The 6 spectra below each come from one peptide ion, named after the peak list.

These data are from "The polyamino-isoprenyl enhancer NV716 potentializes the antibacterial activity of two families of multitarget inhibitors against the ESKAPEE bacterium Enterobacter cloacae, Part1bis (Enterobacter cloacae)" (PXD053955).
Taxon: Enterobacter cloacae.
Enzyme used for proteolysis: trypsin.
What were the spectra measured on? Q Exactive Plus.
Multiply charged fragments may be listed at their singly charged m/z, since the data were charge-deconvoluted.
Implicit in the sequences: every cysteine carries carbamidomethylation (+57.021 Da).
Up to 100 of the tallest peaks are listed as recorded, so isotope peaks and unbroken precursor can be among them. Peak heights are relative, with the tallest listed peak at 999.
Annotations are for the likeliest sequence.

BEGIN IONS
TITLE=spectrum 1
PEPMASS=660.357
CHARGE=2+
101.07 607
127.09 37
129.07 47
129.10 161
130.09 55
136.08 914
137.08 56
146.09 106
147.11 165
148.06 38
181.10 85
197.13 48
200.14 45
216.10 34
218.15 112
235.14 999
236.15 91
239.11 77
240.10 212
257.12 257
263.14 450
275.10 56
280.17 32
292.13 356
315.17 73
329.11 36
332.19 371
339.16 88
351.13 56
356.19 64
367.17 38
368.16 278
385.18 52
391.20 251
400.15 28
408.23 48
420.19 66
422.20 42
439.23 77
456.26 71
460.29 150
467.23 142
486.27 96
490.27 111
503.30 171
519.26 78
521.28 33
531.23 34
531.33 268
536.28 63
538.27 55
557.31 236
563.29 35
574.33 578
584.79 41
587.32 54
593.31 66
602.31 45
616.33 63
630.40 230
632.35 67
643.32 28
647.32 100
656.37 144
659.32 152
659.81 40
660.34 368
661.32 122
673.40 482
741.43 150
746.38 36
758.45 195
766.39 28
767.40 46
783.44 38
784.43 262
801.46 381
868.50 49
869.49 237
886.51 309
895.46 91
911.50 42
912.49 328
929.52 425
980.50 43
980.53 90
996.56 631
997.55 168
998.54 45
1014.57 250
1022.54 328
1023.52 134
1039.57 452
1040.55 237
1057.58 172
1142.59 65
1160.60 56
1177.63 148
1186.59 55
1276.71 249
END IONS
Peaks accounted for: 101.07 -> immonium Q, 129.10 -> y1-18, 130.09 -> y1-17, 136.08 -> immonium Y, 137.08 -> immonium Y+i, 147.11 -> y1, 200.14 -> y2-18, 218.15 -> y2, 235.14 -> a2, 236.15 -> a2+i, 257.12 -> int(QQ), 263.14 -> b2, 292.13 -> int(YQ), 315.17 -> y3-17, 332.19 -> y3, 356.19 -> int(QQV), 385.18 -> int(QQQ), 391.20 -> b3, 420.19 -> int(YQQ), 456.26 -> int(VAK[+43.0058]N), 486.27 -> y4-17, 503.30 -> y4, 519.26 -> b4, 557.31 -> y5-17, 574.33 -> y5, 602.31 -> y10-17^2, 647.32 -> b5, 656.37 -> y6-17, 673.40 -> y6, 746.38 -> b6, 784.43 -> y7-17, 801.46 -> y7, 912.49 -> y8-17, 929.52 -> y8, 1040.55 -> y9-17, 1057.58 -> y9
Sequence: VYQQQVAK[+43.0058]NAK - 90%

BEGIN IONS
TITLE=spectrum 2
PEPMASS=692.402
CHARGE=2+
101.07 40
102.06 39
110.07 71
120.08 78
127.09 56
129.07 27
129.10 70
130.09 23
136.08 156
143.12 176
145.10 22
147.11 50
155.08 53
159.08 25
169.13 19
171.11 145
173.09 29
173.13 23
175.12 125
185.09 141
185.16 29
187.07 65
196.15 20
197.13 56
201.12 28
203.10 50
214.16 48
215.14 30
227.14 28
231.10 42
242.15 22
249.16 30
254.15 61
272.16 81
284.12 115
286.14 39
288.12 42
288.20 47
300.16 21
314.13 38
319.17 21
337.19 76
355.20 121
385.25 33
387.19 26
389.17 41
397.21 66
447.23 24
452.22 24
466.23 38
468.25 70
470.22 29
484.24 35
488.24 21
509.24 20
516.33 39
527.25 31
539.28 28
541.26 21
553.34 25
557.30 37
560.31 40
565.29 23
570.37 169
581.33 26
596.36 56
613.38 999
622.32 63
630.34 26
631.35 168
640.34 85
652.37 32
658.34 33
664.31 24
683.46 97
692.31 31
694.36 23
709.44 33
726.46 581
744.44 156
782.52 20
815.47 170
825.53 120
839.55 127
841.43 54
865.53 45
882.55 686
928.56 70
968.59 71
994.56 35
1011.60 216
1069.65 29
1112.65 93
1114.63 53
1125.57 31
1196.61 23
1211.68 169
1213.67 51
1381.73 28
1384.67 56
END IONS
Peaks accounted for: 102.06 -> immonium E, 127.09 -> int(PG-28), 143.12 -> a2, 155.08 -> int(PG), 159.08 -> int(EG-28), 171.11 -> b2, 175.12 -> y1, 185.09 -> int(TT-18), 187.07 -> int(EG), 197.13 -> int(IT-18), 203.10 -> int(TT), 215.14 -> int(IT), 231.10 -> int(TE), 254.15 -> b3-18, 272.16 -> b3, 286.14 -> int(EGV), 288.12 -> int(TEG), 288.20 -> y2, 355.20 -> b4-18, 387.19 -> int(TEGV), 389.17 -> int(TTEG), 484.24 -> b5-18, 516.33 -> y4, 541.26 -> b6-18, 613.38 -> y5, 630.34 -> a7, 640.34 -> b7-18, 658.34 -> b7, 709.44 -> y6-17, 726.46 -> y6, 825.53 -> y7, 865.53 -> y8-17, 882.55 -> y8, 994.56 -> y9-17, 1011.60 -> y9, 1112.65 -> y10
Sequence: GITTEGVLPGK[+43.0058]LR - 90%

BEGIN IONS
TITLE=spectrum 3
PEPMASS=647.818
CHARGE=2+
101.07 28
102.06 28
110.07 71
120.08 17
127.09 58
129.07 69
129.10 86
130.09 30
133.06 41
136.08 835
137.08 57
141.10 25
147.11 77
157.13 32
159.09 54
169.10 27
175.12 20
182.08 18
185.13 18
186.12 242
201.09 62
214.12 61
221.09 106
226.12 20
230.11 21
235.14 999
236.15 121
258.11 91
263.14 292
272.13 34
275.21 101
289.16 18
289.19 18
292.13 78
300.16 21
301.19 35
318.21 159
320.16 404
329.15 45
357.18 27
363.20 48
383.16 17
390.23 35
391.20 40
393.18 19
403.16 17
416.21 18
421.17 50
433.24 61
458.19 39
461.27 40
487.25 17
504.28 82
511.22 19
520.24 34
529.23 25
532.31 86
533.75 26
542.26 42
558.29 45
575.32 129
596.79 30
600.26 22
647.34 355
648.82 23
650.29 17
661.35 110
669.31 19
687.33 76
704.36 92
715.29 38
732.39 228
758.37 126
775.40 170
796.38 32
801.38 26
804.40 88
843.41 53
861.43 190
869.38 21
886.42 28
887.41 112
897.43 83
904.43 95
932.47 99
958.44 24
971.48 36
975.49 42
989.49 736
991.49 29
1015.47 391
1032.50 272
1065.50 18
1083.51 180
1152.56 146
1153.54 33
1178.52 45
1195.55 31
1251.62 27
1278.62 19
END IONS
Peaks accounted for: 101.07 -> int(GA-28), 102.06 -> immonium E, 129.07 -> int(GA), 129.10 -> y1-18, 130.09 -> y1-17, 136.08 -> immonium Y, 137.08 -> immonium Y+i, 147.11 -> y1, 201.09 -> int(AE), 221.09 -> int(YG), 235.14 -> a2, 236.15 -> a2+i, 258.11 -> int(GAE), 263.14 -> b2, 272.13 -> int(AEA), 292.13 -> int(YGA), 301.19 -> y2-17, 318.21 -> y2, 320.16 -> b3, 329.15 -> int(GAEA), 363.20 -> a4, 391.20 -> b4, 416.21 -> y3-17, 433.24 -> y3, 487.25 -> y4-17, 504.28 -> y4, 520.24 -> b5, 558.29 -> y5-17, 575.32 -> y5, 687.33 -> y6-17, 704.36 -> y6, 758.37 -> y7-17, 775.40 -> y7, 886.42 -> y8-18, 887.41 -> y8-17, 904.43 -> y8, 958.44 -> y9-17, 975.49 -> y9, 1015.47 -> y10-17, 1032.50 -> y10, 1178.52 -> y11-17, 1195.55 -> y11
Sequence: VYGAEAEAADK[+43.0058]K - 90%

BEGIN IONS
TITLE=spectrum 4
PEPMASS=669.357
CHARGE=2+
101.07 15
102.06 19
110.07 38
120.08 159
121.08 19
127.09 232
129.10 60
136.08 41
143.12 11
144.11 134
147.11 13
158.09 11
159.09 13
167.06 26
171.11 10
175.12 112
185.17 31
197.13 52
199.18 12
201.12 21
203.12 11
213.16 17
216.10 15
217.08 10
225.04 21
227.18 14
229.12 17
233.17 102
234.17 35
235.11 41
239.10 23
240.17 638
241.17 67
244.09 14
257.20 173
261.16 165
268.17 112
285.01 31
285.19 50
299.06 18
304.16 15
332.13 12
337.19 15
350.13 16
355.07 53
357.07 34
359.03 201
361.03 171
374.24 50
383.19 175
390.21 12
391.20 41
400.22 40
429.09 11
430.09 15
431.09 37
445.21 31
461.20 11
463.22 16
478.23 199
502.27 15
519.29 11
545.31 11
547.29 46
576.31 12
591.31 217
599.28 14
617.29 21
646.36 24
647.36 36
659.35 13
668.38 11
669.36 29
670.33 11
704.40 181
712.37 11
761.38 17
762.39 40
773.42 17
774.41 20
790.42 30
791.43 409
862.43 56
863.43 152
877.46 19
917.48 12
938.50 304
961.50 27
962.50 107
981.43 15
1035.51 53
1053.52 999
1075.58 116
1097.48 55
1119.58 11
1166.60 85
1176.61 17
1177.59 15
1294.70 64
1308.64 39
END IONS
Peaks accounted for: 102.06 -> immonium E, 120.08 -> immonium F, 121.08 -> immonium F+i, 144.11 -> a1, 158.09 -> y1-17, 175.12 -> y1, 199.18 -> int(LI-28), 201.12 -> int(SL), 217.08 -> int(SE), 227.18 -> int(LI), 229.12 -> int(ID), 235.11 -> int(FS), 257.20 -> a2, 268.17 -> b2-17, 285.19 -> b2, 304.16 -> y2, 332.13 -> int(DFS-18), 350.13 -> int(DFS), 383.19 -> b3-17, 391.20 -> y3, 400.22 -> b3, 461.20 -> y4-17, 463.22 -> int(IDFS), 478.23 -> y4, 519.29 -> a4, 547.29 -> b4, 591.31 -> y5, 617.29 -> b5-17, 669.36 -> precursor^2, 704.40 -> y6, 773.42 -> y7-18, 774.41 -> y7-17, 791.43 -> y7, 938.50 -> y8, 1035.51 -> y9-18, 1053.52 -> y9, 1166.60 -> y10
Sequence: K[+43.0058]IDFSLISSER - 90%

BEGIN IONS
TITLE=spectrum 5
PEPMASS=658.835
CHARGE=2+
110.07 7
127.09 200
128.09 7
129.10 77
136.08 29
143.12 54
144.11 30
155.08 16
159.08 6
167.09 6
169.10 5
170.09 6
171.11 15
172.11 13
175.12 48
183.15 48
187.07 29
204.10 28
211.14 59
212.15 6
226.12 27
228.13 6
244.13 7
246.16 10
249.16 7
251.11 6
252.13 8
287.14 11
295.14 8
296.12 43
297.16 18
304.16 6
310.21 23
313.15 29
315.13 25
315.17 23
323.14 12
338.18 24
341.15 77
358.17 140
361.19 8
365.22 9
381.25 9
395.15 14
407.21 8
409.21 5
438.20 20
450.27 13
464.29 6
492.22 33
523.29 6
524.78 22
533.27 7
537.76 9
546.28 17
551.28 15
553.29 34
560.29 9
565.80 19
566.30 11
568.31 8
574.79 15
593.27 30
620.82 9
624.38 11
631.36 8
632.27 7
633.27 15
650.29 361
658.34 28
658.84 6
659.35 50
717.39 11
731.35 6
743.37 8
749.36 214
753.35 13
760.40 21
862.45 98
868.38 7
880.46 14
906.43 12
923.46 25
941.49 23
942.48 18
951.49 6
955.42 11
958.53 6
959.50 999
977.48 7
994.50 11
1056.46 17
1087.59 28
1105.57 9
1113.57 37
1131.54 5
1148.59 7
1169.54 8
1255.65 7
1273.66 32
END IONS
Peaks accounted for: 159.08 -> a2, 175.12 -> y1, 183.15 -> int(PL-28), 187.07 -> b2, 211.14 -> int(PL), 212.15 -> int(PL)+i, 287.14 -> y2-17, 304.16 -> y2, 310.21 -> int(PLV), 315.17 -> int(VGTG), 341.15 -> b3-17, 358.17 -> b3, 438.20 -> b4-17, 492.22 -> y4, 551.28 -> b5-17, 565.80 -> y10^2, 568.31 -> b5, 593.27 -> y5, 633.27 -> y6-17, 650.29 -> y6, 658.84 -> precursor^2, 731.35 -> y7-18, 749.36 -> y7, 862.45 -> y8, 941.49 -> y9-18, 942.48 -> y9-17, 959.50 -> y9, 1113.57 -> y10-17
Sequence: ADK[+43.0058]PLVGTGMER - 90%

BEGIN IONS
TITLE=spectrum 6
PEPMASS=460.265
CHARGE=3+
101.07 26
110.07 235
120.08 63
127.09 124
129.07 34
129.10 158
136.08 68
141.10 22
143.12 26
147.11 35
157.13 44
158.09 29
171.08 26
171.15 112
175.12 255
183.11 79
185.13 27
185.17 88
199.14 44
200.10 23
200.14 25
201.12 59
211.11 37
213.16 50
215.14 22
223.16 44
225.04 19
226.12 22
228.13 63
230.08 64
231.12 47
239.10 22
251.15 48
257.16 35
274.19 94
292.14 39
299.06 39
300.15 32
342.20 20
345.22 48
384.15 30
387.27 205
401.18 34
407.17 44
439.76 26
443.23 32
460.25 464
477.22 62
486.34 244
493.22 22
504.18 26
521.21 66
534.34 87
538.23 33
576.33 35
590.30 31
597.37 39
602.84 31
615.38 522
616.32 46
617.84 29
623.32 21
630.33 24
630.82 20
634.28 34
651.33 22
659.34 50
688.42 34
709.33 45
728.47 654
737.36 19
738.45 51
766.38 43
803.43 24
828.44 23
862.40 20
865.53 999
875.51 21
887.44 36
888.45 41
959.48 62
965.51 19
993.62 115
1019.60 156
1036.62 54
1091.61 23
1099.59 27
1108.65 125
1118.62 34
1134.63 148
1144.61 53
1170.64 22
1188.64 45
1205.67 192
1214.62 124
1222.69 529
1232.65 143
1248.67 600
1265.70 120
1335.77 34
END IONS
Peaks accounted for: 110.07 -> immonium H, 158.09 -> y1-17, 175.12 -> y1, 185.17 -> int(VI-28), 200.14 -> a2, 211.11 -> b2-17, 213.16 -> int(VI), 223.16 -> int(HI-28), 228.13 -> b2, 230.08 -> int(ND), 251.15 -> int(HI), 257.16 -> y2-17, 274.19 -> y2, 342.20 -> int(IEV), 387.27 -> y3, 401.18 -> int(NDK[+43.0058]), 486.34 -> y4, 576.33 -> y9^2, 597.37 -> y5-18, 602.84 -> b10^2, 615.38 -> y5, 651.33 -> b5, 728.47 -> y6, 865.53 -> y7, 1019.60 -> y8-17, 1036.62 -> y8, 1134.63 -> y9-17, 1248.67 -> y10-17, 1265.70 -> y10
Sequence: INDK[+43.0058]HIEVIVR - 90%